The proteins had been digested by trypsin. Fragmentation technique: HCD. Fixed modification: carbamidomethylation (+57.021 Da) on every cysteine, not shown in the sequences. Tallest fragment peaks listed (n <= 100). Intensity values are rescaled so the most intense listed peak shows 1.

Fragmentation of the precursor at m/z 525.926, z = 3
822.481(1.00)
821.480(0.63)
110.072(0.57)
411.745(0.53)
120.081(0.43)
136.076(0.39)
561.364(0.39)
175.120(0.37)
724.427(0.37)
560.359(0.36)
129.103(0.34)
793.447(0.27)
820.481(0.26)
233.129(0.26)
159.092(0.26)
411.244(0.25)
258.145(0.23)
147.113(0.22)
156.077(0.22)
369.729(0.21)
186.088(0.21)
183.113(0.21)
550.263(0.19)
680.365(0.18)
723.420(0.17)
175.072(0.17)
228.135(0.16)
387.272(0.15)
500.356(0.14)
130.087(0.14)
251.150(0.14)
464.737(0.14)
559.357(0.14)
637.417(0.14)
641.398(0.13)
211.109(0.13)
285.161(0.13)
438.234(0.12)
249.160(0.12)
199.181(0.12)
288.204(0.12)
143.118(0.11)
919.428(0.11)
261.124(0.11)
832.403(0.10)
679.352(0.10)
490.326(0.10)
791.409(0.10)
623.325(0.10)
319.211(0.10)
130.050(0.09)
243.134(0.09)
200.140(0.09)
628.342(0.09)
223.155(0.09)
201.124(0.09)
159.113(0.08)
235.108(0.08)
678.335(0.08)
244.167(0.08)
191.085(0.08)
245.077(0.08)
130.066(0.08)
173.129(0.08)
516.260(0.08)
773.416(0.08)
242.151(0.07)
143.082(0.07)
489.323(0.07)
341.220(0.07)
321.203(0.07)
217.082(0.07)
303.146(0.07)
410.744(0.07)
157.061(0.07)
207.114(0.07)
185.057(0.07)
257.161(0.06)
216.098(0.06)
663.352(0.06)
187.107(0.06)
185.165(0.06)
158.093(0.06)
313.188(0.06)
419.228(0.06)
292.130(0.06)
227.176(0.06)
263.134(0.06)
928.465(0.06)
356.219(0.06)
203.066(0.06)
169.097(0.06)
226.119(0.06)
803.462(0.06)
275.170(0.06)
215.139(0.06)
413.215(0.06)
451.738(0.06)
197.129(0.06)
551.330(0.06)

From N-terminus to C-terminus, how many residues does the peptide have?
Residues: 14.

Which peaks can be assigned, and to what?
147.113: y1 +K; 419.228: y4 +GTN; 550.263: y5 +M; 791.409: y7 +LQ; 928.465: y8 +H; 464.737: y8++; 623.325: y11++ +GFI; 203.066: b2 +DS; 129.103: y1-H2O; 130.087: y1-NH3; 185.057: b2-H2O; 175.072: a2; 110.072: Imm-H; 120.081: Imm-F

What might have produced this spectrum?
DSQGFIHLQMGTNK 99%

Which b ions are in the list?
b2.

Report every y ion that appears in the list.
y1, y4, y5, y7, y8 and y11.

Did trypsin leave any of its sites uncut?
There are none.

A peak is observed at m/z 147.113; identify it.
m/z: 147.113 | Ion: y1 | Description: the last residue (K), charge 1+